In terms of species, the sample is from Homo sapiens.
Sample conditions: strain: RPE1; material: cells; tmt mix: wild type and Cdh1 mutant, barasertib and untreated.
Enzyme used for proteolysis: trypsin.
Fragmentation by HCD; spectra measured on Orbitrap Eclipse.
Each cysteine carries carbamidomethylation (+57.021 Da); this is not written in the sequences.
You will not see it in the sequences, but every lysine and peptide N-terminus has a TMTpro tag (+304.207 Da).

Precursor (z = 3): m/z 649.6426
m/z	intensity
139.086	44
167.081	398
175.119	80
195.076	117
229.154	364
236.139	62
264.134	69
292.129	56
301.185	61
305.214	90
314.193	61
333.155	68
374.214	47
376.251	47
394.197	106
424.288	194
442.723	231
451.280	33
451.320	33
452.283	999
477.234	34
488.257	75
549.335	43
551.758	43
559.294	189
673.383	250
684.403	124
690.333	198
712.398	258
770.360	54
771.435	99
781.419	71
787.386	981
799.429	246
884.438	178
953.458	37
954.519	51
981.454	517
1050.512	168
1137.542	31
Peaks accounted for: 175.12 = y1; 374.21 = y4; 488.26 = y5; 559.29 = y6; 690.33 = y7; 787.39 = y8; 394.20 = y8^2+; 884.44 = y9; 442.72 = y9^2+; 452.28 = b1; 549.34 = b2; 712.40 = b3; 799.43 = b4; 770.36 = y8-NH3; 953.46 = y10-H3PO4; 477.23 = y10-H3PO4^2+; 1050.51 = y11-H3PO4; 1137.54 = y12-H3PO4; 781.42 = b4-H2O; 424.29 = a1; 684.40 = a3; 771.44 = a4; 305.21 = tag ion
Likeliest peptide: FPYSPS(ph)PPMANGAAR
Match confidence: 99%
Competing matches: none
Formula: C78[13C]7H129N20[15N]2O26PS
Theoretical neutral mass: 1945.9082 Da
Share of listed intensity explained: 67%
Organism: Homo sapiens
Precursor neutral mass: 1945.906 Da
Order not fixed by the main ion series: P5-S6, G12-A14